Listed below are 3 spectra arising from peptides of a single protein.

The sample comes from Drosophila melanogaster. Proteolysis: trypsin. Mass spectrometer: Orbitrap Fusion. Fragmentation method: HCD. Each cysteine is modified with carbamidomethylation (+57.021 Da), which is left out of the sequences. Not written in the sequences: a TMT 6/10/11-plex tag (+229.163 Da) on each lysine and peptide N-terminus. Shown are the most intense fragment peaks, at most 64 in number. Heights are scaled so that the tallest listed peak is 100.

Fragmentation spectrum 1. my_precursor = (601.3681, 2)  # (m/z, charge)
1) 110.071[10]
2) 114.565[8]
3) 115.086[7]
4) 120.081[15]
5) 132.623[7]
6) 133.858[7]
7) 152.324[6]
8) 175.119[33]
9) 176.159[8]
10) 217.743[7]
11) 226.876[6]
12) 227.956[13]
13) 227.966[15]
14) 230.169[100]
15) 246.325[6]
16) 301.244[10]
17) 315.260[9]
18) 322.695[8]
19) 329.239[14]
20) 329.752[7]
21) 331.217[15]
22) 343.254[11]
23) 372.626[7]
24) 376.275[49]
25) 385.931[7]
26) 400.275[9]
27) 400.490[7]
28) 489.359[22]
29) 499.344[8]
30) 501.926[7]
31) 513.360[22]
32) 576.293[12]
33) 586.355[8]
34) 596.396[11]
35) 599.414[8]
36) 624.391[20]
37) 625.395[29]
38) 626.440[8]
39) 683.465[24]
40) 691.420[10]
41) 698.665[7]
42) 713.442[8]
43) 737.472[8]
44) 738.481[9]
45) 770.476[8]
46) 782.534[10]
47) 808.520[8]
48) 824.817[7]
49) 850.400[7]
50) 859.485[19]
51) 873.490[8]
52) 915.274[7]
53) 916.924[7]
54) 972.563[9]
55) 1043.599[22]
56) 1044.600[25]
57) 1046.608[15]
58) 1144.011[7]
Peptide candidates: {"LGIIGVMNR": "99%"}
What each peak is: 175.119 = y1, 576.293 = y5, 859.485 = y8, 343.254 = b1, 400.275 = b2, 513.360 = b3, 626.440 = b4, 683.465 = b5, 782.534 = b6, 315.260 = a1, 230.169 = tag ion

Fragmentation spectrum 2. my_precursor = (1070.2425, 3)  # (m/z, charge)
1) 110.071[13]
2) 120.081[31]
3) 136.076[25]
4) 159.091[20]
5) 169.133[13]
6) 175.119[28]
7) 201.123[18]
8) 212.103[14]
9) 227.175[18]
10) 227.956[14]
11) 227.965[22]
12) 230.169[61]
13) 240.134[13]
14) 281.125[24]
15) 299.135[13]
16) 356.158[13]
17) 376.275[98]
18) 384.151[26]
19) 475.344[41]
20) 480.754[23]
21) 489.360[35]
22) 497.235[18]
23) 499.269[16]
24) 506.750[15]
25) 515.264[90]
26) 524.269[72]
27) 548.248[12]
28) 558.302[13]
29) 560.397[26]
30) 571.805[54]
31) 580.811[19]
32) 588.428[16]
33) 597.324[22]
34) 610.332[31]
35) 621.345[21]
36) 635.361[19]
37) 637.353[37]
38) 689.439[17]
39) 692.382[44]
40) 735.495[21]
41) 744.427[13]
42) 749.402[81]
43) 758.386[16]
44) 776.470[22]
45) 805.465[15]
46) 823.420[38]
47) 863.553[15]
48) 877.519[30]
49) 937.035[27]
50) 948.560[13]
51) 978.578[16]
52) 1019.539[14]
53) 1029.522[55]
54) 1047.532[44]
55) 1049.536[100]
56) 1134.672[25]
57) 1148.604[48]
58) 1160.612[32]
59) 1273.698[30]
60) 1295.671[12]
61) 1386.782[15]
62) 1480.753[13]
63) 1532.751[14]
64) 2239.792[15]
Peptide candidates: {"YIENPNSIILAVTAANTDMATSEALK": "99%"}
What each peak is: 376.275 = y1, 489.360 = y2, 560.397 = y3, 689.439 = y4, 776.470 = y5, 877.519 = y6, 948.560 = y7, 1295.671 = y10, 1480.753 = y12, 635.361 = b3, 749.402 = b4, 1047.532 = b7, 1160.612 = b8, 1273.698 = b9, 1386.782 = b10, 1029.522 = b7-H2O, 1019.539 = a7, 281.125 = PNS-H2O internal, 299.135 = PNS internal, 136.076 = immonium Y, 230.169 = tag ion

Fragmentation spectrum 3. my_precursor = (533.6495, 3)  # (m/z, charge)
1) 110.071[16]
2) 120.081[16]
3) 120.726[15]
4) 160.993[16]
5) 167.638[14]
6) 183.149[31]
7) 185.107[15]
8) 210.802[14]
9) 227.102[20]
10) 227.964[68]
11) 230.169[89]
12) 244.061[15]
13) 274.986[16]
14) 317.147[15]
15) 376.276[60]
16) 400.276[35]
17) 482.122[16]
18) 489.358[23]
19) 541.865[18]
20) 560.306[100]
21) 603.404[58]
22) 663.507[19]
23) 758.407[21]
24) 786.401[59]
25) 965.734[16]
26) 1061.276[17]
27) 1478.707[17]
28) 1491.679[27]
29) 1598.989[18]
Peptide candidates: {"GICPEPINLK": "99%"}
What each peak is: 376.276 = y1, 489.358 = y2, 603.404 = y3, 400.276 = b2, 560.306 = b3, 786.401 = b5, 758.407 = a5, 230.169 = tag ion

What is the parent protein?
dynamin GTPase (Drp1, Q8IHG0).

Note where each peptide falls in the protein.
GICPEPINLK (123-132), YIENPNSIILAVTAANTDMATSEALK (172-197), LGIIGVMNR (238-246).

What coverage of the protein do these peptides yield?
Out of 735 residues, 45; that is 6%.